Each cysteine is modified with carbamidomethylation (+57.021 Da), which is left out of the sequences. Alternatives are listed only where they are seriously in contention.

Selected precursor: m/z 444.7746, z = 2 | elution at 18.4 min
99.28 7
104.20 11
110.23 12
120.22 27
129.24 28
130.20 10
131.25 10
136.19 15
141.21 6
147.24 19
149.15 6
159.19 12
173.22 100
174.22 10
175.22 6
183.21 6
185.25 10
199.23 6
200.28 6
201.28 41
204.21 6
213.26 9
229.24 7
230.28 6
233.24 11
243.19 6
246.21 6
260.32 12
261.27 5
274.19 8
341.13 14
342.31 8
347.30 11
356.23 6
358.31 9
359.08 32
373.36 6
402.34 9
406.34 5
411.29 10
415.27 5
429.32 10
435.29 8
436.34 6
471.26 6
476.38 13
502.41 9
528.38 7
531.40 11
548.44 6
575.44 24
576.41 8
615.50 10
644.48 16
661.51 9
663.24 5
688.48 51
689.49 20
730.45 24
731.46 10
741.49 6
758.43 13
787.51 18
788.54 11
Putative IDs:
#1 SIIVESIK (almost certain)
Mass error: +2.1 ppm; Backbone bonds with an ion: 6 of 7; Taxon: Nitrosopumilus maritimus; Observed mass: 887.535 Da
Marked peaks: y1-H2O = 129.24 | y1 = 147.24 | a2 = 173.22 | b2-H2O = 183.21 | b2 = 201.28 | y2-NH3 = 243.19 | y2 = 260.32 | y3 = 347.30 | y4 = 476.38 | y5 = 575.44 | y5 isotope = 576.41 | y6 = 688.48 | y6 isotope = 689.49

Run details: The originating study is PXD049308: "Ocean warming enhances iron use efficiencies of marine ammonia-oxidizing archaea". The sample material stems from Nitrosopumilus maritimus SCM1. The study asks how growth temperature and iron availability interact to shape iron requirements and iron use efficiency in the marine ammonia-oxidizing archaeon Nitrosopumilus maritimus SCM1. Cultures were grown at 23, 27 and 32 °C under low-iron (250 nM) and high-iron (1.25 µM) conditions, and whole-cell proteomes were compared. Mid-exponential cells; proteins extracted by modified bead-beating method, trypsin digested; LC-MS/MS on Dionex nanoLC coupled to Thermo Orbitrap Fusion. Conditions of this sample: strain: SCM1; material: whole cells; medium: trace metal clean medium with 1 mM ammonia. Protein digestion was performed with trypsin. The mass spectrometer used for acquisition was Orbitrap Fusion. MS2 resolution: low (0.5 m/z tolerance).